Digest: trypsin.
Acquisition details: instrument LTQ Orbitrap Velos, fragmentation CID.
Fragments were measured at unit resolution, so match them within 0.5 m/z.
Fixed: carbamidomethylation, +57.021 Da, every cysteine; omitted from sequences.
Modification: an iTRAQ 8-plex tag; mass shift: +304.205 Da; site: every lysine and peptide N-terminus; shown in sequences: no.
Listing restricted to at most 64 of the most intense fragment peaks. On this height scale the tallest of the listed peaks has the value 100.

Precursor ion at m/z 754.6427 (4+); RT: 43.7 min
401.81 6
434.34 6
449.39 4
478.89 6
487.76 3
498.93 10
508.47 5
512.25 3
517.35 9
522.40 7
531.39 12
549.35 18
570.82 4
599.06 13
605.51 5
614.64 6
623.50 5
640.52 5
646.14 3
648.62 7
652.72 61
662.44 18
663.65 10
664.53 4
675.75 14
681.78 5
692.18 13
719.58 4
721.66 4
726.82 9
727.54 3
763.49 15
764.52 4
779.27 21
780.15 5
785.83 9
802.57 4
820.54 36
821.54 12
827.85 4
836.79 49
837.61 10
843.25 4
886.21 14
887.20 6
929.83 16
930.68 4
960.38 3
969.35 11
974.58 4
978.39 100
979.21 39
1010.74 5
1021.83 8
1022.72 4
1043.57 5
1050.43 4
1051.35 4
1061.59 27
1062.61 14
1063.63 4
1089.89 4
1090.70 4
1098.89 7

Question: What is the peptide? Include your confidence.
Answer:
1. EDITGPGSPSVDSSSVVTVPRPSTPSR | 99%

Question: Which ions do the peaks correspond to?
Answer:
  978.39 y19++
  652.72 y19+++
  836.79 y16++
  820.54 b5
  1061.59 b8
  779.27 y15++
  662.44 b3
  549.35 b2
  929.83 y18++
  763.49 b4
  1062.61 b8 13C
  886.21 y17++
  599.06 y11++
  692.18 y13++
  531.39 b2-H2O or b8++
  821.54 b5 13C
  498.93 y9++
  785.83 y24+++
  434.34 b1
  1043.57 b8-H2O
  802.57 b5-H2O
  974.58 b7
  764.52 b4 13C

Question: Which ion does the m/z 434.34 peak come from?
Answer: The peak at m/z 434.34 is b1: the first residue (E), charge 1+.

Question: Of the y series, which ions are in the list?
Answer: y9, y11, y13, y15, y16, y17, y18, y19 and y24.

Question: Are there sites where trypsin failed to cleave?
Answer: No, none.